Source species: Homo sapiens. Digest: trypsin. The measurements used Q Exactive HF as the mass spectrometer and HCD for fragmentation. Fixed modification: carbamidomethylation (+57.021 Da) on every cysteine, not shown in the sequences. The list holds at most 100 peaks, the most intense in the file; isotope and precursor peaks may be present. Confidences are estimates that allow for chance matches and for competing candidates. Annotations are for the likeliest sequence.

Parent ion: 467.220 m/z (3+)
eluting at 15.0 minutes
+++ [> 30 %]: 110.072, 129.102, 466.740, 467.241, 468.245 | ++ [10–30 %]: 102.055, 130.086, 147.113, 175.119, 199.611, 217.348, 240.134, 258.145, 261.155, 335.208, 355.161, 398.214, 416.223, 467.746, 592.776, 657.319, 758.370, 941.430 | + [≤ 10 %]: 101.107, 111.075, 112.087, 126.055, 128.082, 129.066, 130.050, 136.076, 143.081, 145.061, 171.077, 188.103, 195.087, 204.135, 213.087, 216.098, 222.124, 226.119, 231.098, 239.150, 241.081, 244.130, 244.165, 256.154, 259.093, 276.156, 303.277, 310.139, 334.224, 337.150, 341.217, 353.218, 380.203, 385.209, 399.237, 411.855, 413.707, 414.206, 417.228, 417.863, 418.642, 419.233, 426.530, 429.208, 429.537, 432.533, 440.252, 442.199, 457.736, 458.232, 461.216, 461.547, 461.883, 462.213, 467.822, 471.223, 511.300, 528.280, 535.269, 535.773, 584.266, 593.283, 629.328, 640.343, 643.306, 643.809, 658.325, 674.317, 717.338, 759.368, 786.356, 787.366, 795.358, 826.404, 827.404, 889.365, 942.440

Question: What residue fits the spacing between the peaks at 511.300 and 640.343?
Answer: Gap 129.043: glutamate (E), residue mass 129.043.

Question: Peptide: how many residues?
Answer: Peptide length = 13 residues.

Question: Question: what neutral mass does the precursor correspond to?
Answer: Subtract 1.00728 from the m/z and multiply the result by 3: 1398.638 Da.

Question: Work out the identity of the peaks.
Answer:
y_1 +K: 147.11
y_2 +G: 204.14
y_3 +G: 261.16
y_4 +H: 398.21
y_4^2: 199.61
y_5 +L: 511.30
y_5^2: 256.15
y_6 +E: 640.34
y_8 +GE: 826.40
y_8^2: 413.71
y_9 +N(deam): 941.43
y_9^2: 471.22
y_10^2 +K: 535.27
y_11^2 +D: 592.78
y_12^2 +T: 643.31
y_12^3: 429.21
b_2 +NT: 216.10
b_8: 889.37
y_1-18: 129.10
y_1-17: 130.09
y_3-17: 244.13
y_4-18: 380.20
y_9-18^2: 462.21
y_11-17^2: 584.27
b_4-17: 442.20
a_2: 188.10
precursor-18^3: 461.22
precursor-17^3: 461.55
Imm-K: 101.11
Imm-E: 102.06
Imm-H: 110.07
Imm-H isotope: 111.08
y_8^2 isotope: 414.21
precursor-17^3 isotope: 461.88
y_10^2 isotope: 535.77
y_11^2 isotope: 593.28
y_12^2 isotope: 643.81
y_8 isotope: 827.40
y_9 isotope: 942.44

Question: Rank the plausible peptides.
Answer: NTDKN(deam)GEELHGGK
Certainty: 99%
Other candidates: -